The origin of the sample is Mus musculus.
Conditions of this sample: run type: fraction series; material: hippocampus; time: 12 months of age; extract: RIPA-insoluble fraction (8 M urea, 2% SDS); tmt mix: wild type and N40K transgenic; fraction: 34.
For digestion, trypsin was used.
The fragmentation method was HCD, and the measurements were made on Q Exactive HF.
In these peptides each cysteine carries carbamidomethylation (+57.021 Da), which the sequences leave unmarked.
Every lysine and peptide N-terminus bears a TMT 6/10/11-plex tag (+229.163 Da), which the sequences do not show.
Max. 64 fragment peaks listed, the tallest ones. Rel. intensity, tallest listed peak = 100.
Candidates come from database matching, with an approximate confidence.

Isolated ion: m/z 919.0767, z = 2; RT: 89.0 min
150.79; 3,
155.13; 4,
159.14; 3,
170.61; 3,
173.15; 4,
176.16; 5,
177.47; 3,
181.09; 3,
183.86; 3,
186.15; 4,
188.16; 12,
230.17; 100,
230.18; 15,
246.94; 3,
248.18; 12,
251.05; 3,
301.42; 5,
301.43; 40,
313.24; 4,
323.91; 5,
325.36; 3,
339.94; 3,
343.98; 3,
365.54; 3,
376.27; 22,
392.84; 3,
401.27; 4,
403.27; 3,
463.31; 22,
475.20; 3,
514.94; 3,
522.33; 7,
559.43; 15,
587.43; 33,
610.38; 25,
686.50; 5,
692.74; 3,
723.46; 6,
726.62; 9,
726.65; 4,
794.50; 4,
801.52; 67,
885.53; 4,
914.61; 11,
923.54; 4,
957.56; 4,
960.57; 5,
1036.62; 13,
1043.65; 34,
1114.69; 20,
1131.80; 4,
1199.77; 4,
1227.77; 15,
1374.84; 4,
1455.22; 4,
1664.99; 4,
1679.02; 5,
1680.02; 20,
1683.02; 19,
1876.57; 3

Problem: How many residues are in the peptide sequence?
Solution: Its length is 10 residues.

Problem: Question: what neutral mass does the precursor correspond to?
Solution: 1836.139 Da, i.e. (m/z − 1.00728) × 2.

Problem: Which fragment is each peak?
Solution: y1 +K at 376.27, y2 +S at 463.31, y3 +F at 610.38, y4 +I at 723.46, y5 +A at 794.50, y6 +E at 923.54, y7 +I at 1036.62, b1 +K at 587.43, b2 +V at 686.50, b3 +D at 801.52, b4 +I at 914.61, b5 +E at 1043.65, b5(2+) at 522.33, b6 +A at 1114.69, b7 +I at 1227.77, b8 +F at 1374.84, a1 at 559.43, a7 at 1199.77, cleaved tag at 230.17

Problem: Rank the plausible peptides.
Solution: KVDIEAIFSK (prob. 0.99)